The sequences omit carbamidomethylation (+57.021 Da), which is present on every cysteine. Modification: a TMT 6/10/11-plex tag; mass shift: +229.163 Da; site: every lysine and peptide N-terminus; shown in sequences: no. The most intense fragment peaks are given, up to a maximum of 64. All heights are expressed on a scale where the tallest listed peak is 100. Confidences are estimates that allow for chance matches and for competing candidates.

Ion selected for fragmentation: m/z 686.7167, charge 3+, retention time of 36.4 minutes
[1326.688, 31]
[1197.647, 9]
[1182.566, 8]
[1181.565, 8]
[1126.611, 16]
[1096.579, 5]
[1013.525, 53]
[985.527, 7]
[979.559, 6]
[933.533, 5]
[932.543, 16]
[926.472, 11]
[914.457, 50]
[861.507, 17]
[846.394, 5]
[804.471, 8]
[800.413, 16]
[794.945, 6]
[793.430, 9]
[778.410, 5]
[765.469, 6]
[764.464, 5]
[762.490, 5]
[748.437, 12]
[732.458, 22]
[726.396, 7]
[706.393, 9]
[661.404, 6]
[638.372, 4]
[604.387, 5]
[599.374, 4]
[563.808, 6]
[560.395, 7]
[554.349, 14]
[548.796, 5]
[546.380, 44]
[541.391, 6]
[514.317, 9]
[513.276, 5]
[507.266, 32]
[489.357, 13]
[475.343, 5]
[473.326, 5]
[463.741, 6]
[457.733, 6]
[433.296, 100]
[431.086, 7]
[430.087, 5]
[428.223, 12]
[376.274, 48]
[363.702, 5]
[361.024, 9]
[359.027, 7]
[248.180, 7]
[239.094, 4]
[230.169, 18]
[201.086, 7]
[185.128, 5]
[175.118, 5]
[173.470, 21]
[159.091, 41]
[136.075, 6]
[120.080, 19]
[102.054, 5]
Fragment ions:
376.27	y1 +K
433.30	y2 +G
546.38	y3 +L
732.46	y4 +W
861.51	y5 +E
932.54	y6 +A
554.35	b3 +PQV
800.41	b5 +MD
914.46	b6 +N
1013.53	b7 +V
1126.61	b8 +L
1197.65	b9 +A
1326.69	b10 +E
793.43	y12-H2O^2
985.53	a7
185.13	internal LA
201.09	internal AE
102.05	imm E
159.09	imm W
230.17	tag ion
Sequence: PQVMDNVLAEWLGK, 99%
Modifications: only the fixed ones | Formula: C88[13C]8H154N20[15N]2O25S | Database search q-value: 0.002 | Source protein: 2,3-bisphosphoglycerate-independent phosphoglycerate mutase (CTHT_0016420, G0S293) | Position in protein: 309-322 | Residues whose order the peaks leave open: P1-V3, M4-D5

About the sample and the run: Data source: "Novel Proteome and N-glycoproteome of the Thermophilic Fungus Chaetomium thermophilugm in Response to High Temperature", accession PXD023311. This one is from Thermochaetoides thermophila. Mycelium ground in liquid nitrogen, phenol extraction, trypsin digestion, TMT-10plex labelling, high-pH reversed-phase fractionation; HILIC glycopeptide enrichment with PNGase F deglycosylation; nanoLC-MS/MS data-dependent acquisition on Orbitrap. Experimental condition: strain: CGMCC 3.17990; material: mycelium; medium: CCM medium; time: 3 days growth; temperature: 30, 50 and 55 °C mixed in one TMT set; fraction: 16. Digestion enzyme: trypsin. Data were collected with HCD fragmentation on Q Exactive Plus.